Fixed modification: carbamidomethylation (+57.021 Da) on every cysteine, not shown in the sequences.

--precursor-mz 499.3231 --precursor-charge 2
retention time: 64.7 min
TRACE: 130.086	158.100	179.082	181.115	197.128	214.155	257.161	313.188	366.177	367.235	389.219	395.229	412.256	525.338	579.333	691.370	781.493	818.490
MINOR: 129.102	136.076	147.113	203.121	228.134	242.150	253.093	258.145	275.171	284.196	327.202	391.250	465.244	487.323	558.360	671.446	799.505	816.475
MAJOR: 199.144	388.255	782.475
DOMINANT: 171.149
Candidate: VVQLAVLQK (prob. 99%)
Error: -1.5 ppm
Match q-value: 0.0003
Observed mass: 996.632 Da
Residues whose order the peaks leave open: none
Marked peaks: 129.102 = y1-H2O, 130.086 = y1-NH3, 147.113 = y1, 171.149 = a2, 199.144 = b2, 214.155 = QL-CO internal, 228.134 = VQ internal, 242.150 = QL internal, 257.161 = y2-H2O, 258.145 = y2-NH3, 275.171 = y2, 284.196 = LAV internal, 313.188 = QLA internal, 327.202 = b3, 388.255 = y3, 412.256 = VQLA internal, 487.323 = y4, 558.360 = y5, 671.446 = y6, 782.475 = y7-NH3, 799.505 = y7

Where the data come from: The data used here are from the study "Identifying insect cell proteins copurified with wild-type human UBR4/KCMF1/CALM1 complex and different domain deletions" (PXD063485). The sample is from Trichoplusia ni. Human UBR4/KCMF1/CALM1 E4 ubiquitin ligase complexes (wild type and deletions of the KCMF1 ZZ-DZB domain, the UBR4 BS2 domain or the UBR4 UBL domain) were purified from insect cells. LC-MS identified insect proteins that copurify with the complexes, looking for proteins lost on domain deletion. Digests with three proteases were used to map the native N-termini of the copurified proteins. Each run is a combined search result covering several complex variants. Recorded for this sample: strain: High Five cells; material: purified recombinant human UBR4/KCMF1/CALM1 complex with copurified insect proteins; extract: HisTrap affinity and size-exclusion purification. The enzyme used for digestion was trypsin. The fragmentation method was HCD, and the measurements were made on Orbitrap Exploris 480.